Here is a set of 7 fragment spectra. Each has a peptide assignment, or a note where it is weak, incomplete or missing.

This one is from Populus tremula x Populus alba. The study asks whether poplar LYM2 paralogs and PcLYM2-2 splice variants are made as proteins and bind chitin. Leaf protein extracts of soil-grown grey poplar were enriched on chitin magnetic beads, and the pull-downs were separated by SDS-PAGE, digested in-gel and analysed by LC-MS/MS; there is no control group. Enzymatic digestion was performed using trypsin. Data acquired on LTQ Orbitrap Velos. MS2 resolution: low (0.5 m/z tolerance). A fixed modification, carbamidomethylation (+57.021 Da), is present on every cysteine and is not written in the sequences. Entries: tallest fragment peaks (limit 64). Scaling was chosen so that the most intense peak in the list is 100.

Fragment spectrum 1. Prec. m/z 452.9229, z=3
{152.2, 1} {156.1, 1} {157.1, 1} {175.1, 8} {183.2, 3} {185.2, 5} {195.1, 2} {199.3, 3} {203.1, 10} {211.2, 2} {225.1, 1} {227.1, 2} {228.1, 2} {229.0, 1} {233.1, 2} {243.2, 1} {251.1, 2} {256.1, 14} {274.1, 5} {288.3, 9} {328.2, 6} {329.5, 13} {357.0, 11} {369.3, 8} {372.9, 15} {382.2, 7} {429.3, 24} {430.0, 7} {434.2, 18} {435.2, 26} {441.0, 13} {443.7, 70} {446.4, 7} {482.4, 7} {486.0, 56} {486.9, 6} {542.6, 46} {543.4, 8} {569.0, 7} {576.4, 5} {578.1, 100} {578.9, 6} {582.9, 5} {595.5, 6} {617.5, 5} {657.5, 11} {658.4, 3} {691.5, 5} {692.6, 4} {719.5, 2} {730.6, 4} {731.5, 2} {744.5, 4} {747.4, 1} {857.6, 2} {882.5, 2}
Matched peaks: y3^2 +HIK 199.3, y5 +PY 657.5, y5^2 329.5, y6 +S 744.5, y6^2 372.9, y7 +L 857.6, y7^2 429.3, y8^2 +I 486.0, y9^2 +L 542.6, y10^2 +A 578.1, b2 +DS 203.1, b3 +A 274.1, b3-18 256.1, a2 175.1, y5 13C 658.4
Putative peptide: DSALILSPYHIK
Posterior probability: 95%
Theoretical neutral mass: 1355.7449 Da; Share of listed intensity explained: 52%; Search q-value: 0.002

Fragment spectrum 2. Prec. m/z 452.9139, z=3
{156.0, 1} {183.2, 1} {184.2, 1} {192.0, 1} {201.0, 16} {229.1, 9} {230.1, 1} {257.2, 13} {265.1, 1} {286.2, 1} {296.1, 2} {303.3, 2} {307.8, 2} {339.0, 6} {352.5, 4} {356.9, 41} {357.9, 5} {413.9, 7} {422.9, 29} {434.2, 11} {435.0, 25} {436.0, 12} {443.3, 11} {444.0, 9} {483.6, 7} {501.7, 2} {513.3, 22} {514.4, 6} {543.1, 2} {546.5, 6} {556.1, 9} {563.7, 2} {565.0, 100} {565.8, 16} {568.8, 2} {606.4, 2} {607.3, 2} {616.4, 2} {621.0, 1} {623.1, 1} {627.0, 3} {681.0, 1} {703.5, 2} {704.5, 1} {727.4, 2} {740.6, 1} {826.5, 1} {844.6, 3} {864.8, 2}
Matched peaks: y2 +QR 303.3, y4 +PI 513.3, y4^2 257.2, y8^2 483.6, y9^2 +Y 565.0, b2 +DL 229.1, b7 844.6, b7^2 422.9, y9-18^2 556.1, b7-18^2 413.9, a2 201.0, y4 13C 514.4
Putative peptide: DLYTHLTPIQR
Posterior probability: 98%
Theoretical neutral mass: 1355.7197 Da; Share of listed intensity explained: 55%; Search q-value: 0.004

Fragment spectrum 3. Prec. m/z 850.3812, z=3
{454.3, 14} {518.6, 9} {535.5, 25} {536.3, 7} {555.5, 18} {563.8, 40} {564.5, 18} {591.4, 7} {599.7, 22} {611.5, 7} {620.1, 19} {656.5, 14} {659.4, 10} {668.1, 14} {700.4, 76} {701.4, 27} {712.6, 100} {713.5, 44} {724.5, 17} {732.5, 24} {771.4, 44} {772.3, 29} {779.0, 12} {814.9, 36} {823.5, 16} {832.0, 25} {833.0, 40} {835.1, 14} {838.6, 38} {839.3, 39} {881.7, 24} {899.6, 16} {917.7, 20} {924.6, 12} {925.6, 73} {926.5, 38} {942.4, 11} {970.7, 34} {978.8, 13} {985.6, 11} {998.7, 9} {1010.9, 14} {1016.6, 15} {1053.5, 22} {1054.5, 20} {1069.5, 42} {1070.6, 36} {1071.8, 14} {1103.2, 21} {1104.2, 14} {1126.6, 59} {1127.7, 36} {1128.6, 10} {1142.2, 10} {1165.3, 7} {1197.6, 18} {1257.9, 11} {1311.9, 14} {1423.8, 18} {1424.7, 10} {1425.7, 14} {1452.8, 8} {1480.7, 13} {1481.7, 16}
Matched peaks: none made
Putative peptide: not identified

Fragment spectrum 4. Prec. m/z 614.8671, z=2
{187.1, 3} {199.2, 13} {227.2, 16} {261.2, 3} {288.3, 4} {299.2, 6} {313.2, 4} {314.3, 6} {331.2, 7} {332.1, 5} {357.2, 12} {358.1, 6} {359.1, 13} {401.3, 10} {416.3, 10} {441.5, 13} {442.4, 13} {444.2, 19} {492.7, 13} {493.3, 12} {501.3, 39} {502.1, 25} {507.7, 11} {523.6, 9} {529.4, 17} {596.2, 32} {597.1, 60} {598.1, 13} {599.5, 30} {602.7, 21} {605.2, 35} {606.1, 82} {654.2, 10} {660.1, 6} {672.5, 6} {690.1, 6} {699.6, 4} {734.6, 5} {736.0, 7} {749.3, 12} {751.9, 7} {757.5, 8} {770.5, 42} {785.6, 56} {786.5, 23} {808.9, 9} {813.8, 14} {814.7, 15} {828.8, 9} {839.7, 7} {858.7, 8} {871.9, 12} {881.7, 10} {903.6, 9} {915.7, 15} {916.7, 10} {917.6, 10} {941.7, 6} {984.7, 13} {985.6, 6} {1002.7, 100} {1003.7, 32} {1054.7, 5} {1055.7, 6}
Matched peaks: y2 +LR 288.3, y3 +L 401.3, y4 +Q 529.4, y6 +DL 757.5, y7 +T 858.7, y8 +G 915.7, y9 +S 1002.7, b2 +LI 227.2, b3 +S 314.3, b9 941.7, b10 +L 1054.7, y9-18 984.7, a2 199.2, a7 672.5, precursor-18^2 606.1, y8 13C 916.7, y9 13C 1003.7
Putative peptide: LISGTDLQLLR
Posterior probability: 95%
Theoretical neutral mass: 1227.7187 Da; Share of listed intensity explained: 33%; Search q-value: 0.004

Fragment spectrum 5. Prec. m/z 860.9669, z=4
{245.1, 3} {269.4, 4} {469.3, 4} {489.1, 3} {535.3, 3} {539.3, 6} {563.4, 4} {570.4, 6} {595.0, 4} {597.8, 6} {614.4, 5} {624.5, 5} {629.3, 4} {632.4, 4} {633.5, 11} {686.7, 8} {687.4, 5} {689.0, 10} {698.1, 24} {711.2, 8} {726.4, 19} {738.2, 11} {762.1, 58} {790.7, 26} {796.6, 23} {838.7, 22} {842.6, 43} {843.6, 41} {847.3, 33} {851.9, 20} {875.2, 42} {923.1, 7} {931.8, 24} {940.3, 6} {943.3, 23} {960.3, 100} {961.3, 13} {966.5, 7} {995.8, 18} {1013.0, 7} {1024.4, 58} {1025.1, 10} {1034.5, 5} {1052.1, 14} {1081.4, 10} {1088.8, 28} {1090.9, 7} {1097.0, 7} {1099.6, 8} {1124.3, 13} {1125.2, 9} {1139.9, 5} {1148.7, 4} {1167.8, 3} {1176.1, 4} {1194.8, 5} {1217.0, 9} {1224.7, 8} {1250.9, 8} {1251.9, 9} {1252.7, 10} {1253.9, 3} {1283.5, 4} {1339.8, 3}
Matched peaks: y11^2 570.4, y18^2 875.2, y19^2 +L 931.8, y20^2 +G 960.3, y21^2 +A 995.8, y22^2 +G 1024.4, y23^2 +E 1088.8, y24^2 +A 1124.3, y27^2 +VSA 1252.7, y30^3 +PPE 943.3, y33^3 +VAR 1052.1, b6 614.4, b7 +P 711.2, b9^2 +PE 469.3, b12^2 +VSA 597.8, b13^2 +A 633.5, b14^2 +E 698.1, b16^2 +GA 762.1, b17^2 +G 790.7, b18^2 +L 847.3, b15^2 or y23^3 726.4
Putative peptide: SLSVARPPEVSAAEGAGLPVAGLTAHQALTQSAGVK
Posterior probability: 90%
Theoretical neutral mass: 3439.8423 Da; Share of listed intensity explained: 58%; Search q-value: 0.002

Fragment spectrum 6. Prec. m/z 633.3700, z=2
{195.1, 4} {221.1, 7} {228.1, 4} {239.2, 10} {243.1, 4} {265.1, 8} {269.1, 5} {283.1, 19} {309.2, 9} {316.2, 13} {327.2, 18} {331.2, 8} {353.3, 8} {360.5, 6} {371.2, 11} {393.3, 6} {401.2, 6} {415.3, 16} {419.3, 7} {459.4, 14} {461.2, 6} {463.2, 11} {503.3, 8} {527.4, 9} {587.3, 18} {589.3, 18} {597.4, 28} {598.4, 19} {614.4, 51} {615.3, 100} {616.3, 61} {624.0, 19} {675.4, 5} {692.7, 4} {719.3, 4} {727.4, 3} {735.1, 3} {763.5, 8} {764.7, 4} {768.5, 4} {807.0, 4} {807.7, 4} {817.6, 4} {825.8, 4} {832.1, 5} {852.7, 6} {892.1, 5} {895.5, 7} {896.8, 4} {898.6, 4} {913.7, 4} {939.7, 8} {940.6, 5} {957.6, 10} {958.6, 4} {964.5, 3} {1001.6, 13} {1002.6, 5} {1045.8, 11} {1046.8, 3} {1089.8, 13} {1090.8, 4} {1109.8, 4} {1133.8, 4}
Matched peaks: none made
Putative peptide: no reliable match

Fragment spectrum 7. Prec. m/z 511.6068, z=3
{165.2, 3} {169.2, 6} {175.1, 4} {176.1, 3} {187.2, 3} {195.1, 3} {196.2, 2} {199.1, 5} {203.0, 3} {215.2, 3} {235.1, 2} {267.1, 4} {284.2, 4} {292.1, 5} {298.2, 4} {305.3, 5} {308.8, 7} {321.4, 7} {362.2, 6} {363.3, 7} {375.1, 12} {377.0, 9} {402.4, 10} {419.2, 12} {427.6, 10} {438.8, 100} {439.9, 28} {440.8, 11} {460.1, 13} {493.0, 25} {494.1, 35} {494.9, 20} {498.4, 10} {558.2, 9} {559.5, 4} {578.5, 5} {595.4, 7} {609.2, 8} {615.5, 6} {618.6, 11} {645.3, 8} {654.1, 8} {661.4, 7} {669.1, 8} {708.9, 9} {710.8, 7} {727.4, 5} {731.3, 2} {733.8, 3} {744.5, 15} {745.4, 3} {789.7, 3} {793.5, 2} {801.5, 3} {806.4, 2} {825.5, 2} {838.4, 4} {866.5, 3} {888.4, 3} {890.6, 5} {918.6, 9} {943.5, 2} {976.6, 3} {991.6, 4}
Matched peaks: none made
Putative peptide: unassigned